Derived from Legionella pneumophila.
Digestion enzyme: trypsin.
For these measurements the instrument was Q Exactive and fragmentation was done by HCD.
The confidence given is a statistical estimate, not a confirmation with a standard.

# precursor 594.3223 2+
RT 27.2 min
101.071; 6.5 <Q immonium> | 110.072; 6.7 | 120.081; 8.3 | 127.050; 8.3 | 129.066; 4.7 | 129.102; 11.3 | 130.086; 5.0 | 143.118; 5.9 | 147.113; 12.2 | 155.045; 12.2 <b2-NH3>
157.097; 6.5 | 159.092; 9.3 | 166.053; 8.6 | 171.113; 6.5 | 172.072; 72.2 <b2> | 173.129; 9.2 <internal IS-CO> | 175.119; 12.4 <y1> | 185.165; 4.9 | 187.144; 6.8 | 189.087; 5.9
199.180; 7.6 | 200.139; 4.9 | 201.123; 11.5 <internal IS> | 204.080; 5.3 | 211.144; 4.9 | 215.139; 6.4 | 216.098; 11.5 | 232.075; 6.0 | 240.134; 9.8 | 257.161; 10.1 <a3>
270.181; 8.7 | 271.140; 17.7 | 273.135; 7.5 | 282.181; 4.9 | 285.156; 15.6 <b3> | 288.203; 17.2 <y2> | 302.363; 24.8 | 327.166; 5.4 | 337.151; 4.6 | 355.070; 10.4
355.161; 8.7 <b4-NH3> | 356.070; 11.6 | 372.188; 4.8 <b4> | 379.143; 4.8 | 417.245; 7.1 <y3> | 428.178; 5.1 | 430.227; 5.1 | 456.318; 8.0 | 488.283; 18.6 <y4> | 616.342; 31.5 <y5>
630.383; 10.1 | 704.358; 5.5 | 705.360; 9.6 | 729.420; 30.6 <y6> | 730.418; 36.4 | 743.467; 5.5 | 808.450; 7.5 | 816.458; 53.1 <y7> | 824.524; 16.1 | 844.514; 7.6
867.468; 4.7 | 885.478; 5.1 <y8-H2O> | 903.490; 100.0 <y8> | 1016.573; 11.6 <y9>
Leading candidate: GNISSIQAELR (confidence 99%)
Mods: none
Elemental formula: C49H86N16O18
Share of listed intensity explained: 53%
Backbone bonds with an ion: 9 of 10
Neutral mass: 1186.630 Da
Residues the ladder does not order: G1-N2